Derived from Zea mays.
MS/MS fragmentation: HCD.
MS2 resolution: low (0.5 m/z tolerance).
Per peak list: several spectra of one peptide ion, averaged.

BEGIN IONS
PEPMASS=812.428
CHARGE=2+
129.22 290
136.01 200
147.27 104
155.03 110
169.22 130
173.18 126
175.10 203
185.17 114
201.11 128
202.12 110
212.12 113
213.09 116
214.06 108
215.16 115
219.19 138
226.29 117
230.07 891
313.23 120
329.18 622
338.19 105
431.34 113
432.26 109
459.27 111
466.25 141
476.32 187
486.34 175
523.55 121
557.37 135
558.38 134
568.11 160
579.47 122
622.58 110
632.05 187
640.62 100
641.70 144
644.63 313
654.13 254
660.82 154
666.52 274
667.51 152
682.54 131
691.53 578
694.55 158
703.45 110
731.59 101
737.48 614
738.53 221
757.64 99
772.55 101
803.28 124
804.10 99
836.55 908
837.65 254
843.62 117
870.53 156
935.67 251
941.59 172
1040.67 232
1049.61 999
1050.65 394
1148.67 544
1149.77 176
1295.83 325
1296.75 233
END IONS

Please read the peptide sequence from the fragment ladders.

With a charge of 2+, the precursor at m/z 812.428 amounts to 1622.841 Da as a neutral molecule.

Take water plus a proton (19.018) as the start and read the y series from the C-terminus:
y1 175.10: +156.08 = R
y2 338.19: +163.09 = Y
y3 466.25: +128.06 = K/Q
y4 579.47: +113.22 = L/I
y5 666.52: +87.05 = S
y6 737.48: +70.96 = A
y7 836.55: +99.07 = V
y8 935.67: +99.12 = V
y9 1049.61: +113.94 = N
y10 1148.67: +99.06 = V
y11 1295.83: +147.16 = F
Spacing between the final y ion and MH+: 328.02 = a gap (residues unknown)

b ions: N-terminus first, starting mass one proton (1.007):
b2 230.07: +229.06 = perhaps D + N, or K/Q + T (order unknown)
b3 329.18: +99.11 = V
b4 476.32: +147.14 = F

From these steps alone: <gap 229.06>VFVNVVASL(K/Q)YR. Mass does not tell L from I, so L stands for either.

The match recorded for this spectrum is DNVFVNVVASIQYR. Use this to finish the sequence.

Gap 229.06 -> DN (229.070)
Total: 1622.842 Da calculated, 1622.841 Da from the precursor.

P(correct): 99%
Matched peaks:
1049.61  y(9)
836.55  y(7)
230.07  b(2)
329.18  b(3)
737.48  y(6)
1148.67  y(10)
1050.65  y(9) M+1
1295.83  y(11)
666.52  y(5)
837.65  y(7) M+1
935.67  y(8)
1296.75  y(11) M+1
738.53  y(6) M+1
175.10  y(1)
136.01  Imm-Y
476.32  b(4)
1149.77  y(10) M+1
941.59  b(9)-NH3
870.53  b(8)-NH3
667.51  y(5) M+1
466.25  y(3)
557.37  b(5)-H2O
579.47  y(4)
213.09  b(2)-NH3
212.12  b(2)-H2O
459.27  b(4)-NH3
338.19  y(2)